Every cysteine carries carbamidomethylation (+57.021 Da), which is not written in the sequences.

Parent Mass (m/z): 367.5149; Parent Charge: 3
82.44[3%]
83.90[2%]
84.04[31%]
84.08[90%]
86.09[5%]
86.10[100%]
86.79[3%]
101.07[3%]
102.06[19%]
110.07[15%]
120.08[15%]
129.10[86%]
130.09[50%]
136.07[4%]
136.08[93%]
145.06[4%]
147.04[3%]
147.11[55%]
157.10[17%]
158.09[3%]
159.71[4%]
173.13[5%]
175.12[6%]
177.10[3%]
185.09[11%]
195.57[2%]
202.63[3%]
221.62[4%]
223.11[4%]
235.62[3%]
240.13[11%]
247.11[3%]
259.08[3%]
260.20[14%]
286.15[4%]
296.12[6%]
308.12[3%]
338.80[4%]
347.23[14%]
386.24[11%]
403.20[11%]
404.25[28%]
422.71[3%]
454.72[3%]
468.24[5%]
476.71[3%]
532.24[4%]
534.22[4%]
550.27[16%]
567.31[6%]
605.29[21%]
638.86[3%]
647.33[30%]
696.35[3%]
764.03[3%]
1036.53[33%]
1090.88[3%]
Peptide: M(+15.99)EKEYGSLK
Probability correct: 0.99
Modified residues: oxidation on M1 | Molecular formula: C47H77N11O17S | Calculated mass: 1099.5220 Da | Mass error: +0.8 ppm | Intensity explained: 69% | Protein match: Secretogranin-3 (SCG3, Q8WXD2) | Taxon: Homo sapiens | Neutral mass: 1099.523 Da | Residues the ladder does not order: M1-K3
Peak identities: 86.10 is L/I immonium, 136.08 is Y immonium, 84.08 is K-NH3 immonium, 129.10 is y1-H2O, 147.11 is y1, 130.09 is y1-NH3, 84.04 is E-H2O immonium, 404.25 is y4, 102.06 is E immonium, 260.20 is y2, 347.23 is y3, 386.24 is y4-H2O, 567.31 is y5, 468.24 is y8-H2O 2+, 534.22 is b4, 145.06 is internal GS, 696.35 is y6, 308.12 is internal YGS, 259.08 is b2-H2O, 202.63 is y4 2+

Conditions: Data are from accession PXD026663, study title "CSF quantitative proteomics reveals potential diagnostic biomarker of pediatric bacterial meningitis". Sample: Homo sapiens. The sample was digested using trypsin. What were the spectra measured on? Q Exactive. The peak lists were processed by MaxQuant, which moves fragments of known charge to their 1+ m/z.